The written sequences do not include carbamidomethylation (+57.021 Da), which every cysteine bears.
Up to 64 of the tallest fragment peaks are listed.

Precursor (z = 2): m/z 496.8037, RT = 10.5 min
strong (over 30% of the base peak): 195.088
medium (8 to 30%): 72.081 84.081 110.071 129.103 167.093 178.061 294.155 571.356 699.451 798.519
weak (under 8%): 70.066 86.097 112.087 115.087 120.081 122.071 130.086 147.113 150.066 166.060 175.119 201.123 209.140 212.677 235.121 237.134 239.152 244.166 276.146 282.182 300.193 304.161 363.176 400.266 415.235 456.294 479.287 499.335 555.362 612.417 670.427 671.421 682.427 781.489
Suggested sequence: GHVSLVRPK (0.99)
Mods: none; Calculated mass: 991.5927 Da; Error: +0.1 ppm; Explained intensity: 78%; Cleavages seen: 7 of 8; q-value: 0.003; Protein: NADH:flavin oxidoreductase/NADH oxidase N-terminal domain-containing protein (SAMN04488557_0751, A0A1I7MYB3); Protein positions: 126-134; Precursor neutral mass: 991.593 Da; Peptide ends: one end was not made by the enzyme; Residues the ladder does not order: G1-H2
Ions assigned: 70.066 is P immonium, 72.081 is V immonium, 84.081 is K-NH3 immonium, 86.097 is L/I immonium, 110.071 is H immonium, 112.087 is R-NH3 immonium, 129.103 is y1-H2O, 130.086 is y1-NH3, 147.113 is y1, 167.093 is a2, 195.088 is b2, 201.123 is internal SL, 209.140 is internal HV-CO, 237.134 is internal HV, 244.166 is y2, 276.146 is b3-H2O, 282.182 is internal VSL-H2O, 294.155 is b3, 300.193 is internal VSL, 363.176 is b4-H2O, 400.266 is y3, 415.235 is b8-NH3++, 456.294 is internal SLVR, 499.335 is y4, 612.417 is y5, 682.427 is y6-NH3, 699.451 is y6, 781.489 is y7-NH3, 798.519 is y7

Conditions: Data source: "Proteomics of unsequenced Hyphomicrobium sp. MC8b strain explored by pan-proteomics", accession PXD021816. The sample was prepared from Hyphomicrobium sp. MC8b. The peptides result from digestion with trypsin. The peptides were measured on Q Exactive HF.